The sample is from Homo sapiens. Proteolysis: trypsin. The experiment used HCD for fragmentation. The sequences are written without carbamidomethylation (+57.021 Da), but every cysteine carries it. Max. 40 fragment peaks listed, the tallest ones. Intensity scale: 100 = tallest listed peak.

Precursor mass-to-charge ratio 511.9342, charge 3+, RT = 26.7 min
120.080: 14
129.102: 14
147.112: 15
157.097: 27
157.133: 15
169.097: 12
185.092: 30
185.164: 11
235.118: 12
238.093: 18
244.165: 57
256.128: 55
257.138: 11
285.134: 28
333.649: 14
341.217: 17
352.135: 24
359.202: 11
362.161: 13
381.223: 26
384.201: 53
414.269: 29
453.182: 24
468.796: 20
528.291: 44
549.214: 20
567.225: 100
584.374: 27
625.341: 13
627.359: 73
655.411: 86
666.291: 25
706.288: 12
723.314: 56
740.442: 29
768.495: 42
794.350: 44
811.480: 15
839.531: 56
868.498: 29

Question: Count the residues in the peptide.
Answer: 14 residues long.

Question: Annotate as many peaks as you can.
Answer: 147.112 y1 +K, 244.165 y2 +P, 381.223 y3 +H, 528.291 y4 +F, 627.359 y5 +V, 740.442 y6 +I, 811.480 y7 +A, 868.498 y8 +G, 238.093 b2 +[+43.0058]-GH, 352.135 b3 +N, 453.182 b4 +T, 567.225 b5 +N, 666.291 b6 +V, 333.649 b6²⁺, 723.314 b7 +G, 362.161 b7²⁺, 794.350 b8 +A, 129.102 y1-H2O, 549.214 b5-H2O, 706.288 b7-NH3, 157.097 VG internal, 235.118 HP internal, 257.138 FH-CO internal, 285.134 FH internal, 341.217 VGAI internal, 384.201 VFH internal, 120.080 imm. F

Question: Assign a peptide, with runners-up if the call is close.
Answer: [+43.0058]-GHNTNVGAIVFHPK
How sure: 0.99

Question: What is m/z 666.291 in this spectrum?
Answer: It is b6 at m/z 666.291: the first 6 residues (GHNTNV), charge 1+.